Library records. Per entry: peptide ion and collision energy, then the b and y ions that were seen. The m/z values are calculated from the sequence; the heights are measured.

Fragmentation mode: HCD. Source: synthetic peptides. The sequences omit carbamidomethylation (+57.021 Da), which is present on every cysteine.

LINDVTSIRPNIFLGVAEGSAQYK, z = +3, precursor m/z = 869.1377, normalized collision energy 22
147.113 9 y1
227.175 39 b2
310.176 11 y2
341.218 14 b3
438.235 8 y3
456.245 24 b4
506.793 5 b9^2
509.272 8 y4
555.314 29 b5
555.319 29 b10^2
596.304 9 y5
612.341 5 b11^2
635.327 8 y12^2
653.325 44 y6
656.361 9 b6
668.883 16 b12^2
742.417 28 b13^2
782.368 46 y7
797.417 10 y15^2
798.959 33 b14^2
827.470 44 b15^2
853.405 76 y8
856.477 7 b8
875.468 36 y16^2
877.004 35 b16^2
912.523 19 b17^2
932.010 11 y17^2
952.473 16 y9
975.526 33 y18^2
977.044 20 b18^2
1009.495 65 y10
1012.579 12 b9
1026.050 100 y19^2
1075.584 12 y20^2
1122.579 14 y11
1133.097 27 y21^2
1190.119 100 y22^2

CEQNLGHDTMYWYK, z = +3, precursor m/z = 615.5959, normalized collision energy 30
147.113 100 y1
290.081 74 b2
310.176 79 y2
418.139 8 b3
477.690 6 b8^2
496.255 40 y3
528.214 24 b9^2
532.182 16 b4
572.250 51 y8^2
600.761 63 y9^2
657.303 33 y10^2
659.319 35 y4
714.324 46 y11^2
778.354 49 y12^2
790.359 29 y5
842.875 38 y13^2
891.407 39 y6
1006.434 55 y7
1055.421 7 b9
1143.493 17 y8
1186.462 7 b10
1200.514 27 y9
1349.525 21 b11

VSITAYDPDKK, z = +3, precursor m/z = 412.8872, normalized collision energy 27
138.108 2 y2^2
147.113 10 y1
187.108 32 b2
244.147 23 y4^2
275.208 43 y2
300.192 1 b3
301.661 3 y5^2
383.193 10 y6^2
390.235 5 y3
401.239 3 b4
418.711 15 y7^2
469.235 57 y8^2
472.277 3 b5
487.287 100 y4
525.777 16 y9^2
569.293 32 y10^2
602.314 26 y5
765.378 56 y6
836.415 56 y7
937.463 87 y8

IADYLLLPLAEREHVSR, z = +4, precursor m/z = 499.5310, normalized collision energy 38
175.119 21 y1
185.128 9 b2
262.151 2 y2
300.155 13 b3
361.219 1 y3
398.551 6 y10^3
456.736 1 y7^2
463.219 14 b4
492.254 23 y8^2
498.278 7 y4
548.797 32 y9^2
576.303 13 b5
597.323 100 y10^2
627.321 4 y5
653.865 22 y11^2
689.387 2 b6
710.407 26 y12^2
766.949 11 y13^2
848.481 1 y14^2

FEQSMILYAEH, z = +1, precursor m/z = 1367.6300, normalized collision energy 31
156.077 100 y1
277.118 32 b2
285.119 38 y2
356.156 47 y3
405.177 36 b3
492.209 12 b4
519.220 77 y4
623.249 25 b5
632.304 57 y5
736.333 37 b6
849.417 13 b7

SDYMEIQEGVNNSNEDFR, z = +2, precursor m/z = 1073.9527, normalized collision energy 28
175.119 10 y1
203.066 1 b2
322.187 40 y2
366.130 55 b3
437.214 17 y3
497.170 19 b4
566.257 9 y4
626.213 81 b5
680.300 15 y5
704.808 3 y12^2
739.297 40 b6
761.350 4 y13^2
767.332 22 y6
867.355 12 b7
881.375 29 y7
891.392 3 y15^2
972.923 2 y16^2
995.418 90 y8
996.398 42 b8
1053.419 8 b9
1094.486 18 y9
1151.508 100 y10
1152.488 44 b10
1280.550 61 y11
1408.609 66 y12
1521.693 22 y13
1650.735 6 y14

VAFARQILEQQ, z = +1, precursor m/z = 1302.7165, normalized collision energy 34
147.076 4 y1
171.113 5 b2
275.135 6 y2
318.181 28 b3
389.218 16 b4
545.319 76 b5
673.378 19 b6
786.462 11 b7
899.546 12 b8
914.505 11 y7
985.543 10 y8
1028.589 100 b9
1156.647 40 b10